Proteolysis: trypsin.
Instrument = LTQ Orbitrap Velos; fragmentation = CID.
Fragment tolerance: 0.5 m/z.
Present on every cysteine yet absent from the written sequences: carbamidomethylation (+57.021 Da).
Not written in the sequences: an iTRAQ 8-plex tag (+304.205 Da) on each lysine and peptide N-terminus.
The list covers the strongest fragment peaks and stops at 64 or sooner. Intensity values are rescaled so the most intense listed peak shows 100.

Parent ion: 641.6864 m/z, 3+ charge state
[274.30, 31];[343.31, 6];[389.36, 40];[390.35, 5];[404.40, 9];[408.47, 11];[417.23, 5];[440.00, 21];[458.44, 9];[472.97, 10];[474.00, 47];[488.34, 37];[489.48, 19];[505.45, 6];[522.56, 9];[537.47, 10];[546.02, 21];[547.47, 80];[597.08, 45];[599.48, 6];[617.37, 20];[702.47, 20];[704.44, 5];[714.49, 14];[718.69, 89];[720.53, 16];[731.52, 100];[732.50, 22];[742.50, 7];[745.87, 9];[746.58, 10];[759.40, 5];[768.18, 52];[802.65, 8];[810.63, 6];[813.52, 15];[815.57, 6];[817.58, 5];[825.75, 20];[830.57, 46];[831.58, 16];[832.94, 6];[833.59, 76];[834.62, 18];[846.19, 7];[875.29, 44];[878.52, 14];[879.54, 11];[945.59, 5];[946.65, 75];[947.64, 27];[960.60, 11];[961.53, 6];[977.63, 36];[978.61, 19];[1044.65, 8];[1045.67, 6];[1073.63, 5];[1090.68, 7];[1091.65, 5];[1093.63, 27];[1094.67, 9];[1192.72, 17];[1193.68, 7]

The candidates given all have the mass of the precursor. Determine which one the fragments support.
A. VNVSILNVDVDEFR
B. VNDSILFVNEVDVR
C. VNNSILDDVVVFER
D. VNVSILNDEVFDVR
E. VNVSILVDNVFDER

(B)

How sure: 0.99
Ions assigned: 274.30 is y2, 389.36 is y3, 488.34 is y4, 617.37 is y5, 731.52 is y6, 830.57 is y7, 977.63 is y8, 1090.68 is y9, 546.02 is y9(2+), 404.40 is b1, 720.53 is b4, 833.59 is b5, 946.65 is b6, 474.00 is b6(2+), 1093.63 is b7, 547.47 is b7(2+), 1192.72 is b8, 597.08 is b8(2+), 718.69 is b10(2+), 768.18 is b11(2+), 825.75 is b12(2+), 875.29 is b13(2+), 599.48 is y5-H2O, 714.49 is y6-NH3, 813.52 is y7-NH3, 960.60 is y8-NH3, 1073.63 is y9-NH3, 702.47 is b4-H2O, 815.57 is b5-H2O, 390.35 is y3 M+1, 732.50 is y6 M+1, 831.58 is y7 M+1, 834.62 is b5 M+1, 947.64 is b6 M+1, 961.53 is y8-NH3 M+1, 978.61 is y8 M+1, 1091.65 is y9 M+1, 1094.67 is b7 M+1, 1193.68 is b8 M+1